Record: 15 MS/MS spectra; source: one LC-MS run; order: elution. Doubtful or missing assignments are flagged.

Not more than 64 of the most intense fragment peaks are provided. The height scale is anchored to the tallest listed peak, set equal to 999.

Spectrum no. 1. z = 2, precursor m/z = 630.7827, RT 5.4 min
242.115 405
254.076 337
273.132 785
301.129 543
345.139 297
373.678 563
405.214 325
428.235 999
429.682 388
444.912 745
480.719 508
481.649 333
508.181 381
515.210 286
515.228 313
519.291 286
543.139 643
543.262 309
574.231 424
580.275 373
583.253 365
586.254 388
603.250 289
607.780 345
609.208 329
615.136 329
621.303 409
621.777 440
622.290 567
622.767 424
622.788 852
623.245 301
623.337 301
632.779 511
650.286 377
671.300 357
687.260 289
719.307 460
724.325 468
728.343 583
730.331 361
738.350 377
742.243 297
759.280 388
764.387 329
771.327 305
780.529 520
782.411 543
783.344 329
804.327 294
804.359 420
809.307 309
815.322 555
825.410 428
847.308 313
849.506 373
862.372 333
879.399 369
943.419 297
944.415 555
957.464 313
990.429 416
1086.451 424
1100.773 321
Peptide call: YHVDANDRDR
Assignment confidence: 0.98
Modified residues: none; Measured neutral mass: 1259.551 Da
Fragment matches: 373.678 is y_6^2 | 480.719 is y_8^2 | 301.129 is b_2 | 515.228 is b_4 | 586.254 is b_5 | 815.322 is b_7 | 1086.451 is b_9 | 428.235 is y_3-H2O | 543.262 is y_4-H2O | 728.343 is y_6-H2O | 943.419 is y_8-NH3 | 273.132 is a_2 | 621.777 is precursor-H2O^2

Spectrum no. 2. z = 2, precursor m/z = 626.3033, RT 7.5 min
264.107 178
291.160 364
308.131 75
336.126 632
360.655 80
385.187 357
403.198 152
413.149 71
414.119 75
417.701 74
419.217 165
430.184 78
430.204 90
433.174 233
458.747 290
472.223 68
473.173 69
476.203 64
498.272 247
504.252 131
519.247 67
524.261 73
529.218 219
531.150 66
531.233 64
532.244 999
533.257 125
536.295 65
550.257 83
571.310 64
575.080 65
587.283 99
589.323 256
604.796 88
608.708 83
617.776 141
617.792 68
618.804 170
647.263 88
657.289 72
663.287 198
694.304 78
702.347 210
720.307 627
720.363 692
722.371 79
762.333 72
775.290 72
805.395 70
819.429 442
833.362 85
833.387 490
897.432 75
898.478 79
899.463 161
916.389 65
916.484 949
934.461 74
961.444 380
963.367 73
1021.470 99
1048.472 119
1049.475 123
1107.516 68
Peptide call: T[Dehydrated]DHPVMGIQSGK
Assignment confidence: 0.50
Could also be: TD[Dehydrated]HPVMGIQSGK 0.35
Localization is not certain.
Measured neutral mass: 1250.592 Da
Fragment matches under the best match: 291.160 is y_3 | 419.217 is y_4 | 589.323 is y_6 | 720.363 is y_7 | 819.429 is y_8 | 916.484 is y_9 | 458.747 is y_9^2 | 336.126 is b_3 | 433.174 is b_4 | 532.244 is b_5 | 663.287 is b_6 | 720.307 is b_7 | 360.655 is b_7^2 | 833.387 is b_8 | 961.444 is b_9 | 1048.472 is b_10 | 571.310 is y_6-H2O | 702.347 is y_7-H2O | 898.478 is y_9-H2O | 899.463 is y_9-NH3 | 472.223 is b_9-H2O^2 | 308.131 is a_3 | 504.252 is a_5 | 805.395 is a_8 | 617.792 is precursor-NH3^2 | 385.187 is internal PVMG | 430.204 is internal MGIQ | 498.272 is internal PVMGI | 1049.475 is b_10 isotope

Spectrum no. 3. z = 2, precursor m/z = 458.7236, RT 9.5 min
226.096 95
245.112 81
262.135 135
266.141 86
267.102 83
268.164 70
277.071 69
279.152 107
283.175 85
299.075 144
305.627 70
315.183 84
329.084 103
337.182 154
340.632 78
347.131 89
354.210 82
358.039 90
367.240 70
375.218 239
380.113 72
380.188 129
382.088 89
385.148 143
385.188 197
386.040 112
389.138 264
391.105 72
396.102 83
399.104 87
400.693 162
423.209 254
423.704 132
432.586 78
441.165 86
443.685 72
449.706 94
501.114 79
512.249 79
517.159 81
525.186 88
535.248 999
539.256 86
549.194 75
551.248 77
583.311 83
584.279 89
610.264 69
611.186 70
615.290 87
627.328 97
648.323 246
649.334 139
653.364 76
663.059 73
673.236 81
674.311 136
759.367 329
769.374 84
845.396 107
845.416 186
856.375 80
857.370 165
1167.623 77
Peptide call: ANT[Dehydrated]LC[Carbamidomethyl]IDK
Assignment confidence: 0.85
Could also be: another sequence or form 0.15
Modified residues: dehydration on T3 and carbamidomethylation on C5; Measured neutral mass: 915.433 Da
Fragment matches: 262.135 is y_2 | 375.218 is y_3 | 535.248 is y_4 | 648.323 is y_5 | 845.416 is y_7 | 423.209 is y_7^2 | 245.112 is y_2-NH3

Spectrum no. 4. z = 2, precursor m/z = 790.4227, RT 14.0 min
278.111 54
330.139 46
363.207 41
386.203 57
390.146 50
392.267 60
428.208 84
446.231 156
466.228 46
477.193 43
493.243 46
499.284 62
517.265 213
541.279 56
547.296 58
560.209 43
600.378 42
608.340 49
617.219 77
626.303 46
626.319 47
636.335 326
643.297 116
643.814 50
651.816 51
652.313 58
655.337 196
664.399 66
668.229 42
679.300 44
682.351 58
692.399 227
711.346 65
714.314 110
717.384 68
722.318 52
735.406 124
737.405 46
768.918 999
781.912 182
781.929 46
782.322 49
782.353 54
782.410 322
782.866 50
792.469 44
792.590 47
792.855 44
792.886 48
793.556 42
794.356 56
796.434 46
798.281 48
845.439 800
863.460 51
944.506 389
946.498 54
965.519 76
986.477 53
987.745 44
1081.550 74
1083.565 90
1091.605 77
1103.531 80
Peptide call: VK[Carbamyl]DLHVGATVAPSSR
Assignment confidence: 0.75
Could also be: [Carbamyl]-VKDLHVGATVAPSSR 0.10
Localization is not certain.
Measured neutral mass: 1578.831 Da
Fragment matches under the best match: 446.231 is y_4 | 517.265 is y_5 | 717.384 is y_7 | 845.439 is y_9 | 944.506 is y_10 | 1081.550 is y_11 | 541.279 is y_11^2 | 655.337 is y_13^2 | 386.203 is b_3 | 499.284 is b_4 | 636.335 is b_5 | 735.406 is b_6 | 863.460 is b_8 | 946.498 is b_9-H2O | 608.340 is a_5 | 781.912 is precursor-NH3^2

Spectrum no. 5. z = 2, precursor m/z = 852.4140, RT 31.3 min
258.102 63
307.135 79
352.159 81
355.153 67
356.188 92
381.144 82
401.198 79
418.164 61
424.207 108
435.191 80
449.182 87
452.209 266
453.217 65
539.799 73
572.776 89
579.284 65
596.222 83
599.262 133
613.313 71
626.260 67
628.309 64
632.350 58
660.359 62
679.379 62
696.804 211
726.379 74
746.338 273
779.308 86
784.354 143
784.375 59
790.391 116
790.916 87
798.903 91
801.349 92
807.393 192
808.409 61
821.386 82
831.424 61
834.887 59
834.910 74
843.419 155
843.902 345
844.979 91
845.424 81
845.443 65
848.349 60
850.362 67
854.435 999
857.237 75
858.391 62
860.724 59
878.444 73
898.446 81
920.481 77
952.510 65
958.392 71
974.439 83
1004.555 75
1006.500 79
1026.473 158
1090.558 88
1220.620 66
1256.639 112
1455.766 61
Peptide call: LVVDNHEISVYQC[Carbamidomethyl]K
Assignment confidence: 0.85
Could also be: another sequence or form 0.15
Modified residues: carbamidomethylation on C13; Measured neutral mass: 1702.813 Da
Fragment matches: 307.135 is y_2 | 435.191 is y_3 | 784.375 is y_6 | 1026.473 is y_8 | 696.804 is y_11^2 | 746.338 is y_12^2 | 807.393 is b_7 | 920.481 is b_8 | 418.164 is y_3-NH3 | 660.359 is b_6-H2O | 843.419 is precursor-H2O^2 | 843.902 is precursor-NH3^2

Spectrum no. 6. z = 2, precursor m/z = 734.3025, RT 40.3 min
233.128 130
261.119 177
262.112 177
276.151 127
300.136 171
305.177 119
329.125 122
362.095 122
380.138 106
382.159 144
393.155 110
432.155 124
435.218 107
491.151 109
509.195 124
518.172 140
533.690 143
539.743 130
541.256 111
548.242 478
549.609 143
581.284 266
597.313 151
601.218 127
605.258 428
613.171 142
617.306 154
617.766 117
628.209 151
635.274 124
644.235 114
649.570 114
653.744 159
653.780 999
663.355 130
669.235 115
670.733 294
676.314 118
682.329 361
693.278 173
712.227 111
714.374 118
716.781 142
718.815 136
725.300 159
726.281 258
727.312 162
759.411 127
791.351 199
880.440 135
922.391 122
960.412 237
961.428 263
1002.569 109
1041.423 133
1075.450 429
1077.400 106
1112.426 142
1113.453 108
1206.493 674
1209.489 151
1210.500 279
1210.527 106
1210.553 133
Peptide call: FNMDDYTFESAK
Assignment confidence: 0.85
Could also be: another sequence or form 0.15
Modified residues: none; Measured neutral mass: 1466.590 Da
Fragment matches: 305.177 is y_3 | 581.284 is y_5 | 682.329 is y_6 | 960.412 is y_8 | 1075.450 is y_9 | 1206.493 is y_10 | 262.112 is b_2 | 393.155 is b_3 | 491.151 is b_4-NH3 | 725.300 is precursor-H2O^2

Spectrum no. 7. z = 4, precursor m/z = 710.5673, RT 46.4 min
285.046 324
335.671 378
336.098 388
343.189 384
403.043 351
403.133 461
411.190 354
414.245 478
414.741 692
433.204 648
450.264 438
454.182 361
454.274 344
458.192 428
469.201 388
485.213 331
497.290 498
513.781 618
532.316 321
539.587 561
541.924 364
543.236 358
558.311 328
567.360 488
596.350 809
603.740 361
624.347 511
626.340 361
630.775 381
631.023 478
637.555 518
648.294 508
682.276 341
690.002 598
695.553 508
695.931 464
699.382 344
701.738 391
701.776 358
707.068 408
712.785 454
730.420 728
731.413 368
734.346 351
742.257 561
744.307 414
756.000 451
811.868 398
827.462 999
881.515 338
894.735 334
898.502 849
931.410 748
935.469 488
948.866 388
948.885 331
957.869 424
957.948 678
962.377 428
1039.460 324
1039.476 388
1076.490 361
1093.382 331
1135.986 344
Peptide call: GSGMGLGMAYSNC[Carbamidomethyl]QHDFQAPYLLHGK
Assignment confidence: 0.90
Modified residues: carbamidomethylation on C13; Measured neutral mass: 2838.240 Da
Fragment matches: 454.274 is y_4 | 567.360 is y_5 | 730.420 is y_6 | 827.462 is y_7 | 414.245 is y_7^2 | 898.502 is y_8 | 513.781 is y_9^2 | 957.948 is y_16^2 | 1039.476 is y_17^2 | 485.213 is b_6-H2O | 744.307 is b_9-H2O | 962.377 is b_18-H2O^2 | 624.347 is internal PYLLH

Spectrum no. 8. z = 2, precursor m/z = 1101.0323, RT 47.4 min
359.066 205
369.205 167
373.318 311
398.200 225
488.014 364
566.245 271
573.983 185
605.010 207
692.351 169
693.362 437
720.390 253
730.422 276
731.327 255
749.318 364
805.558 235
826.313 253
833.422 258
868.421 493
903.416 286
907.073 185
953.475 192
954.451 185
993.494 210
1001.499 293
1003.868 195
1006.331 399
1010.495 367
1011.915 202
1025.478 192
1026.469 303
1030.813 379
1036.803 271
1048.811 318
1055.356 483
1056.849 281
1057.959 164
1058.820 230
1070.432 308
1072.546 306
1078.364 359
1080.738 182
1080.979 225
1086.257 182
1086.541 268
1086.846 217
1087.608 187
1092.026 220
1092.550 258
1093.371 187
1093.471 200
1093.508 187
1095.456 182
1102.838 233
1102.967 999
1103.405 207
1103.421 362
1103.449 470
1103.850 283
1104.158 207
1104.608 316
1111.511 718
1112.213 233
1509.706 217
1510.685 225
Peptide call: NQQGHPSPPPAPGPFPQATLY
Assignment confidence: 0.85
Could also be: another sequence or form 0.15
Modified residues: none; Measured neutral mass: 2200.050 Da
Fragment matches: 692.351 is y_6 | 993.494 is y_9 | 749.318 is b_7 | 1111.511 is b_11 | 1509.706 is b_15 | 903.416 is b_18^2 | 1010.495 is b_20^2 | 1072.546 is y_10-H2O | 1093.508 is b_11-H2O | 1001.499 is b_20-H2O^2 | 1092.026 is precursor-H2O^2

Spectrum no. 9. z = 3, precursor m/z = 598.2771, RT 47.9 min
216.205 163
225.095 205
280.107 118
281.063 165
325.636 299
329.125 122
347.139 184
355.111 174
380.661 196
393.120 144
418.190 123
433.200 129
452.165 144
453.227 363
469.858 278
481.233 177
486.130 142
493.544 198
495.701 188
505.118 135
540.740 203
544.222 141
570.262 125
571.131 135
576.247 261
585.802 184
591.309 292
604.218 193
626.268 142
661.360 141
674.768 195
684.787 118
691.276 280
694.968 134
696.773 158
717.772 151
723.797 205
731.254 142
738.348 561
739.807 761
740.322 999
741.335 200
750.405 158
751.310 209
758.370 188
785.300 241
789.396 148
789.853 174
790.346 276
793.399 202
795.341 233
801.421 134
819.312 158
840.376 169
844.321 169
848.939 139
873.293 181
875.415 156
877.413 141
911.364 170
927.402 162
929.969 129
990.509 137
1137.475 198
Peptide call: ITVPNMTC[Carbamidomethyl]HGIDFMR via the M+1 peak
Assignment confidence: 0.75
Could also be: ITVPN[Deamidated]MTC[Carbamidomethyl]HGIDFMR 0.10; another sequence or form 0.15
The 1 Da shift has two readings: isotope or deamidation.
Measured neutral mass: 1791.809 Da (M+1 peak)
Fragment matches under the best match: 453.227 is y_3 | 738.348 is y_6 | 875.415 is y_7 | 739.807 is y_12^2

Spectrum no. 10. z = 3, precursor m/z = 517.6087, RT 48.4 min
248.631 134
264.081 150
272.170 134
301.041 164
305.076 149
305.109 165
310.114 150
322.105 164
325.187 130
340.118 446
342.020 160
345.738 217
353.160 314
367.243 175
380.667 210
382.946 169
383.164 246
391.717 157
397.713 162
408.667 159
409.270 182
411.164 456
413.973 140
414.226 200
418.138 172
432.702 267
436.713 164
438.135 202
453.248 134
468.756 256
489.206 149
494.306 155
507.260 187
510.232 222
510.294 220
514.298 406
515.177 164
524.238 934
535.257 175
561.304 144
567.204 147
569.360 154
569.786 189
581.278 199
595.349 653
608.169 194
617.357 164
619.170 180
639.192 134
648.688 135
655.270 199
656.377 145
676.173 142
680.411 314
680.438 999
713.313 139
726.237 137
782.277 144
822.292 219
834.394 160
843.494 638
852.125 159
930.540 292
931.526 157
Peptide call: DSHALPSYIT[Dehydrated]VLPR
Assignment confidence: 0.60
Could also be: another sequence or form 0.40
Measured neutral mass: 1549.804 Da
Fragment matches: 272.170 is y_2 | 680.438 is y_6 | 843.494 is y_7 | 930.540 is y_8 | 514.298 is y_9^2 | 340.118 is b_3 | 411.164 is b_4 | 524.238 is b_5 | 367.243 is y_3-H2O | 383.164 is a_4

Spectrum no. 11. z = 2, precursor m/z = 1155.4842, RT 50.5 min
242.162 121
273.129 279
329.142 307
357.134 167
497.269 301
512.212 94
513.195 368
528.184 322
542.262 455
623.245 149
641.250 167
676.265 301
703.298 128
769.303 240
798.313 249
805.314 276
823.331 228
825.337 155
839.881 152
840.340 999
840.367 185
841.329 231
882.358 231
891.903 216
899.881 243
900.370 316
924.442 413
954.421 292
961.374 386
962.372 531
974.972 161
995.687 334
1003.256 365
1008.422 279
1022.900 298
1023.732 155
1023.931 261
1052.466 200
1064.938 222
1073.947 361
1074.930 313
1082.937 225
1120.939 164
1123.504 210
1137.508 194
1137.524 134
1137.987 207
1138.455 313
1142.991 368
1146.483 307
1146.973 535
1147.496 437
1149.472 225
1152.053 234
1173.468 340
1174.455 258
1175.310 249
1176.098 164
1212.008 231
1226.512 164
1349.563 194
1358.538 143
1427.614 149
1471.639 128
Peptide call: HYIQC[Carbamidomethyl]DGSPDPSIAQEMNTF
Assignment confidence: 0.90
Modified residues: carbamidomethylation on C5; Measured neutral mass: 2308.954 Da
Fragment matches: 512.212 is y_4 | 641.250 is y_5 | 769.303 is y_6 | 840.367 is y_7 | 1137.524 is y_10 | 542.262 is b_4 | 961.374 is b_8 | 1173.468 is b_10 | 899.881 is b_16^2 | 623.245 is y_5-H2O | 823.331 is y_7-NH3 | 273.129 is a_2 | 1146.483 is precursor-H2O^2 | 1146.973 is precursor-NH3^2 | 329.142 is internal AQE | 357.134 is internal DGSP | 497.269 is internal PSIAQ

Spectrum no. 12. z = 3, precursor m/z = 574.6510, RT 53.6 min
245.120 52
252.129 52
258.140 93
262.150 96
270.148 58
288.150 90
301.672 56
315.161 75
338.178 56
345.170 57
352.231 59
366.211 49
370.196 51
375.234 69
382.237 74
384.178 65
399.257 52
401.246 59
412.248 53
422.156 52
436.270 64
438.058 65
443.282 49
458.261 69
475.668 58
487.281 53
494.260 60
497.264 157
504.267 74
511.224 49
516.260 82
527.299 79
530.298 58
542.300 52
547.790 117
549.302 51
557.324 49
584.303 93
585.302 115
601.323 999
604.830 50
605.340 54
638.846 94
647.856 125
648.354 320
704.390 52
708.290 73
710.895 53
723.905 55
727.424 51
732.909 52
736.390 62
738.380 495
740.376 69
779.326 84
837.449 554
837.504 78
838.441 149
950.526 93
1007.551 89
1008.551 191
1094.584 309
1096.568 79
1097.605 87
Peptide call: LGSGLSLSGIVHPELSR
Assignment confidence: 0.35
Could also be: LGSGLSLSGLVHPELSR 0.30; IGSGLSLSGIVHPELSR 0.30
The I/L forms fit the peaks equally well.
Measured neutral mass: 1720.931 Da
Fragment matches under the best match: 262.150 is y_2 | 375.234 is y_3 | 504.267 is y_4 | 601.323 is y_5 | 738.380 is y_6 | 837.449 is y_7 | 950.526 is y_8 | 1007.551 is y_9 | 1094.584 is y_10 | 547.790 is y_10^2 | 647.856 is y_12^2 | 704.390 is y_13^2 | 732.909 is y_14^2 | 258.140 is b_3 | 315.161 is b_4 | 245.120 is y_2-NH3 | 584.303 is y_5-NH3 | 638.846 is y_12-H2O^2 | 723.905 is y_14-H2O^2 | 497.264 is b_6-H2O | 288.150 is internal SLS | 345.170 is internal SGLS

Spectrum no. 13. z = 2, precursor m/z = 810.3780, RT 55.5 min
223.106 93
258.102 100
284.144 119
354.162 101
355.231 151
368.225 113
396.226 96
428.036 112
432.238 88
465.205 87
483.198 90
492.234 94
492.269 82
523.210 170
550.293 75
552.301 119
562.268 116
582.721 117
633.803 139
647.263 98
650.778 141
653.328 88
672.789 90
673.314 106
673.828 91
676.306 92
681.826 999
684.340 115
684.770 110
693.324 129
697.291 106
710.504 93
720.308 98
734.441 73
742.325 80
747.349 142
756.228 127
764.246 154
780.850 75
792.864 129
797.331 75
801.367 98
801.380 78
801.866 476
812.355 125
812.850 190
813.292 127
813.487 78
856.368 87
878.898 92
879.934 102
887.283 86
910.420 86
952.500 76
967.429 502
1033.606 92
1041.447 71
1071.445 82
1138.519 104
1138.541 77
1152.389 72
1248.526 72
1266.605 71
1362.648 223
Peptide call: QEPQGLGYWEAWR
Assignment confidence: 0.85
Could also be: another sequence or form 0.15
Modified residues: none; Measured neutral mass: 1618.741 Da
Fragment matches: 432.238 is y_3 | 747.349 is y_5 | 910.420 is y_6 | 967.429 is y_7 | 1362.648 is y_11 | 681.826 is y_11^2 | 258.102 is b_2 | 653.328 is b_6 | 673.314 is y_11-NH3^2 | 465.205 is b_4-H2O | 523.210 is b_5-NH3 | 693.324 is b_7-NH3 | 856.368 is b_8-NH3 | 801.380 is precursor-H2O^2 | 801.866 is precursor-NH3^2

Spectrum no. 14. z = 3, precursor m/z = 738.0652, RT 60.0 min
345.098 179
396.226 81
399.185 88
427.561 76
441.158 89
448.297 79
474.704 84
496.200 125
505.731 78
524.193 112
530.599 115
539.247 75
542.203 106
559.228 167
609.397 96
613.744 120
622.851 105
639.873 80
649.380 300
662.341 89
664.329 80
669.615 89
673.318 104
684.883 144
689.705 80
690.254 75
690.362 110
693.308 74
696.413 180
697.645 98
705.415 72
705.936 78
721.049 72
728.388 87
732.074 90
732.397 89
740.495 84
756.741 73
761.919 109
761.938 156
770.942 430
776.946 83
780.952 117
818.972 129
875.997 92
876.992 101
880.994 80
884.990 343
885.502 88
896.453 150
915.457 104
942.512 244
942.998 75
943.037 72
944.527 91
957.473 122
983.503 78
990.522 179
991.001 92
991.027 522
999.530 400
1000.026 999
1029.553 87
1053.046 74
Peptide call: none found
Measured neutral mass: 2211.174 Da

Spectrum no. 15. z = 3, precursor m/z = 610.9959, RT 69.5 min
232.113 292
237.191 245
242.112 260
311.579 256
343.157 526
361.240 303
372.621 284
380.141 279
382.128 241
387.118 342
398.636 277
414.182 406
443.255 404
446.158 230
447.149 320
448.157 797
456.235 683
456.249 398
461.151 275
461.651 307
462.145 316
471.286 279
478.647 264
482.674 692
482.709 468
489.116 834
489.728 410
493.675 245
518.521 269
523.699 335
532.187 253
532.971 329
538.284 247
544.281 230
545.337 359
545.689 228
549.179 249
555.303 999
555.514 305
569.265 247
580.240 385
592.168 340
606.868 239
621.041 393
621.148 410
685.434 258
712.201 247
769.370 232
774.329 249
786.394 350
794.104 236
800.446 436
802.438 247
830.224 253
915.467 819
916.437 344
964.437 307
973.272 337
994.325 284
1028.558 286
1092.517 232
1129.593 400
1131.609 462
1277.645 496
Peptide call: LVNEVFTIDDT[Dehydrated]LQTLK
Assignment confidence: 0.40
Could also be: LVNEVFTIDD[Dehydrated]TLQTLK 0.30; LVNEVFTIDDTLQT[Dehydrated]LK 0.10; another sequence or form 0.20
Localization is not certain.
Measured neutral mass: 1829.966 Da
Fragment matches under the best match: 361.240 is y_3 | 685.434 is y_6 | 800.446 is y_7 | 915.467 is y_8 | 1028.558 is y_9 | 1129.593 is y_10 | 456.249 is b_4 | 555.303 is b_5 | 471.286 is y_4-H2O | 538.284 is b_5-NH3 | 786.394 is b_7-NH3 | 343.157 is internal VNE

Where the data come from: Sample conditions: organism: Macaca fascicularis; material: sperm. Protein cleavage by trypsin. Spectra were acquired on timsTOF Pro.